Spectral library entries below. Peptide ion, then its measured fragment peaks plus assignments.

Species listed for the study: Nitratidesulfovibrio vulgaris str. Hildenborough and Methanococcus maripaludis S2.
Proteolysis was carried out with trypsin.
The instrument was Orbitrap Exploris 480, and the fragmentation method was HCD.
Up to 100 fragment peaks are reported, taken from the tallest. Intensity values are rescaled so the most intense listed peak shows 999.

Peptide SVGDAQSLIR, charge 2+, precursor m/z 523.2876
104.053 67
114.092 27
129.103 47
130.087 15
136.076 17
147.113 31
159.113 741 a2+
175.119 66 y1+
187.108 170 b2+
188.075 20
199.181 32
200.103 11 AQ internal
233.096 47
244.094 11 GDA internal
244.130 22 b3+
261.091 19
288.203 22 y2+
359.156 14 b4+
374.240 14
401.288 20 y3+
447.880 45
448.212 27
484.763 15
488.321 107 y4+
489.265 11
594.279 15
599.350 16 y5-NH3+
616.380 97 y5+
622.787 45
636.337 27
637.342 32
671.315 48
687.417 226 y6+
719.372 18
720.380 25
783.372 15
784.375 30
802.445 85 y7+
831.404 11
841.452 28 y8-H2O+
842.442 27 y8-NH3+
849.416 19
859.302 13
859.465 999 y8+
913.418 25
How sure: 99%

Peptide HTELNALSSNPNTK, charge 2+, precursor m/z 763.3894
110.072 706 immonium H
129.103 138 y1-H2O+
130.087 32 y1-NH3+
134.228 22
136.076 29
142.866 24
147.113 95 y1+
166.098 47
175.120 62
194.095 38
195.088 84
211.120 57 a2+
212.105 74 NP internal
230.151 32 y2-H2O+
239.115 491 b2+
248.162 131 y2+
261.158 48
303.216 31
306.120 84
313.152 99 PNT internal
324.132 59
338.184 31
345.179 39 y3-NH3+
347.194 36
362.205 41 y3+
368.157 150 b3+
405.215 26
441.248 34 y4-H2O+
442.233 108 y4-NH3+
453.251 38 a4+
459.258 556 y4+
462.176 29
464.238 25
481.246 109 b4+
556.278 24 y5-NH3+
573.304 77 y5+
577.274 39 b5-H2O+
595.285 131 b5+
626.307 33
631.290 36 b12-NH3++
635.307 38
648.310 39 b6-H2O+
649.305 32 b6-NH3+
660.328 83 y6+
666.325 180 b6+
690.328 59 b13++
720.327 33
724.341 51
729.364 43 y7-H2O+
730.349 39
732.372 72
732.864 62
737.370 31
737.852 32
741.860 40
744.369 26
745.382 143
745.867 142
746.368 272
747.366 272 y7+
749.358 28
751.404 36
753.367 39
754.381 715 precursor-H2O++
754.881 999 precursor-NH3++
755.870 43
761.398 64 b7-H2O+
779.413 153 b7+
848.418 36
860.450 111 y8+
866.447 56 b8+
931.486 132 y9+
935.458 45 b9-H2O+
952.412 26
953.473 54 b9+
1039.518 49 a10+
1045.531 165 y10+
1049.510 121 b10-H2O+
1050.504 126
1067.504 157 b10+
1068.526 155
1158.600 169
1270.633 47 y12-NH3+
1287.661 227 y12+
1289.653 48
1388.719 165 y13+
1389.701 175
1398.665 35
How sure: 99%

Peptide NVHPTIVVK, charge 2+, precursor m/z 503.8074
101.108 38 immonium K
102.056 33
102.257 31
110.072 312 immonium H
129.102 809 y1-H2O+
130.086 238 y1-NH3+
136.076 166
143.118 215
147.113 650 y1+
157.098 222
159.077 31
164.071 51
171.113 191
173.057 35
175.119 73
185.093 167
186.124 317 a2+
200.140 99
204.135 811
213.088 44
214.120 63 b2+
217.136 39
218.150 999
226.158 40
229.118 67
235.120 79
244.166 413
245.079 64
245.133 37
246.182 104 y2+
258.148 42
260.197 154
265.131 35
270.114 38
282.110 97
286.141 760
294.185 35
299.063 46
300.120 231
315.169 73
316.145 59
319.162 396
329.140 39
329.184 157
333.176 754
351.178 212 b3+
357.140 172
357.189 175
375.153 170
389.243 33
391.243 50
397.251 317 y7++
398.204 66
399.214 35
411.261 91 PTIV internal
416.215 333
428.236 60
437.238 66
439.258 34
441.244 46
446.271 31
451.778 126
467.228 98
468.245 70
473.238 86
485.232 541
495.302 36 precursor-NH3++
495.800 105
548.320 40
552.345 168
559.373 39 y5+
609.858 590
636.347 41
644.356 56 b6-H2O+
647.382 49
656.435 551 y6+
662.365 103 b6+
673.909 45
761.428 175 b7+
764.409 38
773.424 54
775.486 68 y7-H2O+
793.499 215 y7+
860.498 70 b8+
How sure: 99%